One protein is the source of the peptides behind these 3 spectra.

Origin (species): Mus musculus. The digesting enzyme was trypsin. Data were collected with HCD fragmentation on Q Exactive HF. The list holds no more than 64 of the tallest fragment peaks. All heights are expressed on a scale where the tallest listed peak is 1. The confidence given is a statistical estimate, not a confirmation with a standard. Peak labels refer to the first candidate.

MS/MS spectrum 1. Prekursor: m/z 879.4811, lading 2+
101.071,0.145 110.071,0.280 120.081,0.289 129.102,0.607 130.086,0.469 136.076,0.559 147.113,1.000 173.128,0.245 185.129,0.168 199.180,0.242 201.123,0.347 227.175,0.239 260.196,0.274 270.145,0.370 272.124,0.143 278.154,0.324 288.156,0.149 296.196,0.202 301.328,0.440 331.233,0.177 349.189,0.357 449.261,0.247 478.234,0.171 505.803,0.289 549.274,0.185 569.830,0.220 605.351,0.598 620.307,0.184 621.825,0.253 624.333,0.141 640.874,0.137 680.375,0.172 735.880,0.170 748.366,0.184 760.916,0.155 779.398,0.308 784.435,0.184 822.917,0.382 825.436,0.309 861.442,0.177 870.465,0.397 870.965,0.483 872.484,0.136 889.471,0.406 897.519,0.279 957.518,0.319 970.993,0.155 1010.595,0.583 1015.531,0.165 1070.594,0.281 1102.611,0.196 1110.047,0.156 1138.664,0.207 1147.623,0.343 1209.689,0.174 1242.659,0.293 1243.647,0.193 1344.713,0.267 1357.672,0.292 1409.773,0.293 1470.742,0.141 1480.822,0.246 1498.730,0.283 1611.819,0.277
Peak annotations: 147.113 y1+ +K, 278.154 y2+ +M, 349.189 y3+ +A, 478.234 y4+ +E, 549.274 y5+ +A, 620.307 y6+ +A, 748.366 y7+ +Q, 861.442 y8+ +I, 784.435 b8+, 897.519 b9+ +L, 449.261 b9++, 1010.595 b10+ +I, 505.803 b10++, 1138.664 b11+ +Q, 569.830 b11++, 1209.689 b12+ +A, 605.351 b12++, 640.874 b13++ +A, 1409.773 b14+ +E, 1480.822 b15+ +A, 129.102 y1-H2O+, 130.086 y1-NH3+, 957.518 y9-NH3+, 870.465 prec-H2O++, 870.965 prec-NH3++, 173.128 int(VT-CO), 199.180 int(LI-CO), 201.123 int(VT), 227.175 int(LI), 272.124 int(AAE), 101.071 imm(Q)
Proposed sequence: RVAGAVTELIQAAEAMK (0.99)

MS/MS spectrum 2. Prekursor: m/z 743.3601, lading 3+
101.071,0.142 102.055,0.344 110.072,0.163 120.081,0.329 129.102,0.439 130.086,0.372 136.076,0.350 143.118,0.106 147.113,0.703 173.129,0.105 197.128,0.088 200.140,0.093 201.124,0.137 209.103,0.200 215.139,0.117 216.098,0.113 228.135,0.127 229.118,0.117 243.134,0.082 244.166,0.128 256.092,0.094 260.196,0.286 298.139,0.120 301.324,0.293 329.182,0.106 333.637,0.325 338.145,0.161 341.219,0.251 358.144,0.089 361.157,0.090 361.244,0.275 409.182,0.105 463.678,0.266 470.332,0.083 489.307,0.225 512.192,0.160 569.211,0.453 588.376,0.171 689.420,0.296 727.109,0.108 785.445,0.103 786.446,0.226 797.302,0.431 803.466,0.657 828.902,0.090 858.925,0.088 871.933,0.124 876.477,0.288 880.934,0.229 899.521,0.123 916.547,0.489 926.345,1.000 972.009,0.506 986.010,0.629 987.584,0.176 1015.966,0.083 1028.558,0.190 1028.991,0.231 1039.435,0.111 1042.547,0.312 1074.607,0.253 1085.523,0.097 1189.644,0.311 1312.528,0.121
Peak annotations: 147.113 y1+ +K, 260.196 y2+ +L, 361.244 y3+ +T, 489.307 y4+ +Q, 588.376 y5+ +V, 689.420 y6+ +T, 803.466 y7+ +N, 916.547 y8+ +L, 987.584 y9+ +A, 1074.607 y10+ +S, 1189.644 y11+ +D, 209.103 b2+ +AH, 338.145 b3+ +E, 409.182 b4+ +A, 512.192 b5+ +C, 569.211 b6+ +G, 333.637 b7++ +P, 797.302 b8+ +M, 926.345 b9+ +E, 463.678 b9++, 1039.435 b10+ +I, 1312.528 b13+ +DSA, 129.102 y1-H2O+, 130.086 y1-NH3+, 785.445 y7-H2O+, 899.521 y8-NH3+, 173.129 int(TV-CO), 197.128 int(TL-H2O), 200.140 int(LN-CO), 201.124 int(TV), 215.139 int(TL), 216.098 int(NT), 228.135 int(LN), 229.118 int(ID), 243.134 int(EI), 329.182 int(LNT), 358.144 int(PME), 101.071 imm(Q), 102.055 imm(E), 110.072 imm(H)
Proposed sequence: AHEACGPMEIDSALNTVQTLK (0.99)

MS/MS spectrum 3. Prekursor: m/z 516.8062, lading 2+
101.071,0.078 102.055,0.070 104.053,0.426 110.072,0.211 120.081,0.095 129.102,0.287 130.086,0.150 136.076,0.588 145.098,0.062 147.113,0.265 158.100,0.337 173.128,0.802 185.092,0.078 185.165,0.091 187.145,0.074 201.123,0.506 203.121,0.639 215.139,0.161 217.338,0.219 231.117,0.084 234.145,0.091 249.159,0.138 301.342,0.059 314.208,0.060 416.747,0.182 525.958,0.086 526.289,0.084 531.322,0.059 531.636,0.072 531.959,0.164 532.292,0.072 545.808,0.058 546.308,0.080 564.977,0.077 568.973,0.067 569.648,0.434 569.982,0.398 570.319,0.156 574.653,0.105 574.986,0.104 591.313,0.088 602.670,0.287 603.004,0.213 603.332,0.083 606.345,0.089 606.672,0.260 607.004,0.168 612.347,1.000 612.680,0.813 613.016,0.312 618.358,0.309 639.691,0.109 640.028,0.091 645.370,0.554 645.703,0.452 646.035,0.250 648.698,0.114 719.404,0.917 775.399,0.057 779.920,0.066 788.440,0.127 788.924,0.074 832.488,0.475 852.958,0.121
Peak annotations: 147.113 y1+ +K, 531.322 y4+ +IRD, 618.358 y5+ +S, 719.404 y6+ +T, 832.488 y7+ +I, 416.747 y7++, 201.123 b2+ +SL, 314.208 b3+ +I, 129.102 y1-H2O+, 130.086 y1-NH3+, 173.128 a2+
Proposed sequence: SLITSIRDK (0.99)

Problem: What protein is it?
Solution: Talin-2 (Tln2, Q71LX4).